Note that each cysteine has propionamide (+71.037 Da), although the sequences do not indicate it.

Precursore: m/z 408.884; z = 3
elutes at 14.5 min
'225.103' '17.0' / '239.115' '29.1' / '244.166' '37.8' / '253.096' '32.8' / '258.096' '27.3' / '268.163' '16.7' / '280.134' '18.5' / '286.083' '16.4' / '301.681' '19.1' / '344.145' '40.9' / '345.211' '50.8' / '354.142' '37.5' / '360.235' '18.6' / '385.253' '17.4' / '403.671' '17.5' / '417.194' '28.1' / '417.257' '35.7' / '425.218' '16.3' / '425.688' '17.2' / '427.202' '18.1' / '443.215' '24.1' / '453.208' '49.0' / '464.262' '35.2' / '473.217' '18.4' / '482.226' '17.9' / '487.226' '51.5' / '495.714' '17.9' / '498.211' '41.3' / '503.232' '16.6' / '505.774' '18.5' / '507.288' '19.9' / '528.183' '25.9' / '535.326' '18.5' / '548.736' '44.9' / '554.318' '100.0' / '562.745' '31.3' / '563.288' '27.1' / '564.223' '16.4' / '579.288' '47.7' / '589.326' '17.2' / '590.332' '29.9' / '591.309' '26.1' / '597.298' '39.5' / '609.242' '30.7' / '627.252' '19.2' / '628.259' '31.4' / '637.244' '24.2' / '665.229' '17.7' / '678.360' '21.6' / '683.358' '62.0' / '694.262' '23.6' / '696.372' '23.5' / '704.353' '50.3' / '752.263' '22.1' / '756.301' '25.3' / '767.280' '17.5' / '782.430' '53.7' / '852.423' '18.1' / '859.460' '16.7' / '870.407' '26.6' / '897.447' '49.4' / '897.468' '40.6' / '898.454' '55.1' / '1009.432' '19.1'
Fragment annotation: 360.235 -> y3 +GKR, 417.257 -> y4 +G, 554.318 -> y5 +H, 683.358 -> y6 +E, 782.430 -> y7 +V, 897.447 -> y8 +D, 505.774 -> y9++ +I, 563.288 -> y10++ +D, 443.215 -> b4, 344.145 -> internal DID, 898.454 -> y8 isotope
Top hit: VDIDVEHGGKR (prob. 99%)
Elemental formula: C51H85N17O18; Calculated mass: 1223.6258 Da; Share of listed intensity explained: 26%; Protein's organism: Homo sapiens; Neutral mass: 1223.630 Da; Residues whose order the peaks leave open: G9-R11

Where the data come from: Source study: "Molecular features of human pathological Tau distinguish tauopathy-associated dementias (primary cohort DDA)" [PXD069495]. Sample origin: Homo sapiens. Sample details: material: cerebral cortex; clinical group: Alzheimer disease; extract: sarkosyl-insoluble fraction. Digestion of the proteins employed trypsin. For these measurements the instrument was timsTOF Pro.